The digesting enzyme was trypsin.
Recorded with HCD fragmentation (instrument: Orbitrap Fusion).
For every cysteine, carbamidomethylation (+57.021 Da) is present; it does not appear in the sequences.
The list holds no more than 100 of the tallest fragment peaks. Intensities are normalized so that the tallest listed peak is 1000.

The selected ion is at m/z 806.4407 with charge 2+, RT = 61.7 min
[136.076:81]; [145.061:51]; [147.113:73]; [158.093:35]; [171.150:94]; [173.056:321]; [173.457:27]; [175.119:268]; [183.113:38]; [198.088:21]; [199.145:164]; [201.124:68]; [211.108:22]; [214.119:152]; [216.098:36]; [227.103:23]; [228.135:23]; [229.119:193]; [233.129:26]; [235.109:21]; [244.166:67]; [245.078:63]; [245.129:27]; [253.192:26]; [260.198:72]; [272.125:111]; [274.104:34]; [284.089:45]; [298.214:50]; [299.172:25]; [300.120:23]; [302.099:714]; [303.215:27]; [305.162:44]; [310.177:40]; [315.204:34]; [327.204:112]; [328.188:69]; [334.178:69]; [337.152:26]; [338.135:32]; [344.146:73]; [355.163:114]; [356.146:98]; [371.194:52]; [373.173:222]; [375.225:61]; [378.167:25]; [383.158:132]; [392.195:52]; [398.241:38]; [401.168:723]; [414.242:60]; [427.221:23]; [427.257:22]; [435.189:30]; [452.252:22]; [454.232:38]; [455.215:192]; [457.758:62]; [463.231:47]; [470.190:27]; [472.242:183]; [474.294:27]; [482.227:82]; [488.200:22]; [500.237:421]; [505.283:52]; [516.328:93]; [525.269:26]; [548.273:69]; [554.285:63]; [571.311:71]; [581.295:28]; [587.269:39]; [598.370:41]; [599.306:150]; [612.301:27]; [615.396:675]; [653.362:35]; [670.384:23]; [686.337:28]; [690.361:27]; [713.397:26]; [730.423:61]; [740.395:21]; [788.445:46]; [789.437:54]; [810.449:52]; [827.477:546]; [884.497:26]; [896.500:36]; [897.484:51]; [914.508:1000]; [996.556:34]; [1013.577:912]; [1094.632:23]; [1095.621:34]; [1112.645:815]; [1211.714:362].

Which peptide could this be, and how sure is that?
* GDEVVVVSPDVGGVKR - 99%

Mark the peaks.
y9 914.508
y10 1013.577
y11 1112.645
b4 401.168
b3 302.099
y6 615.396
y8 827.477
b5 500.237
y12 1211.714
b2 173.056
y1 175.119
a4 373.173
internal EV 229.119
a5 472.242
internal VV 199.145
internal VGG 214.119
b6 599.306
b4-H2O 383.158
internal DVG 272.125
internal VV-CO 171.150
y5 516.328
b5-H2O 482.227
internal DEV 344.146
a6 571.311
internal EVV 328.188
internal EV-CO 201.124
internal DE 245.078
y9++ 457.758
y7 730.423
y8++ 414.242
y8-NH3 810.449
y9-NH3 897.484
a2 145.061
internal VVV 298.214
b3-H2O 284.089
y6-NH3 598.370
internal EVV-H2O 310.177
y9-H2O 896.500
y1-NH3 158.093
a3 274.104
y10-NH3 996.556
y11-NH3 1095.621
b6-H2O 581.295
y2 303.215
internal PDVGGV 525.269
y7-NH3 713.397
y11-H2O 1094.632
internal SPD 300.120
internal EV-H2O 211.108
internal EVVV 427.257

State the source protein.
Ribose-phosphate pyrophosphokinase (prs, Q8RHM2), residues 165 to 180.